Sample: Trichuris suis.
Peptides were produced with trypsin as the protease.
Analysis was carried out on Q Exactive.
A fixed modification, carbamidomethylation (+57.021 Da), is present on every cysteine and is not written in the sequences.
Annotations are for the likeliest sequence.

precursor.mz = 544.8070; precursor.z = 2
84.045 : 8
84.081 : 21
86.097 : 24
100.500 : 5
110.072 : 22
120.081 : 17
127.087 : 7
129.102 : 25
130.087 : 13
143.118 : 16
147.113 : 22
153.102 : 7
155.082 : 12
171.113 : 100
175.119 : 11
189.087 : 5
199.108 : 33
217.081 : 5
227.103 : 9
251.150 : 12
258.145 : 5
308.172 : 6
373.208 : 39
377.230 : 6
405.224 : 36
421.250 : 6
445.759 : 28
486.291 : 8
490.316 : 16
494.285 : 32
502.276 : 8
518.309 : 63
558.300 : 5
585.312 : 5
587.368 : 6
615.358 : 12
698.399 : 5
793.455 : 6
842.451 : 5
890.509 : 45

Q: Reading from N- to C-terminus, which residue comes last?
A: K (lysine).

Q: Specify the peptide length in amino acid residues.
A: It contains 10 residues.

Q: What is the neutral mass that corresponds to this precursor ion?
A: With 1.00728 as the proton mass, (m/z − 1.00728) × 2 = 1087.599 Da.

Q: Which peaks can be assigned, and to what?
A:
84.045 immonium E-18
84.081 immonium K-17
86.097 immonium L/I
110.072 immonium H
127.087 internal PG-28
129.102 y1-18
130.087 y1-17
147.113 y1
155.082 internal PG
171.113 a2
199.108 b2
227.103 internal PE
251.150 internal IH
258.145 y2-18
308.172 internal GIH
373.208 y3
405.224 internal PGIH
445.759 y8(2+)
486.291 y4
494.285 y9(2+)
502.276 internal PPGIH
518.309 internal PGIHI
585.312 b6-18
615.358 internal PPGIHI
698.399 b7-18
793.455 y7
890.509 y8

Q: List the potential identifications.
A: TPPGIHIPEK (very strong)

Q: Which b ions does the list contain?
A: b2.

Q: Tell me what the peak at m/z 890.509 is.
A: The peak at m/z 890.509 comes from y8, that is, the last 8 residues (PGIHIPEK), charge 1+.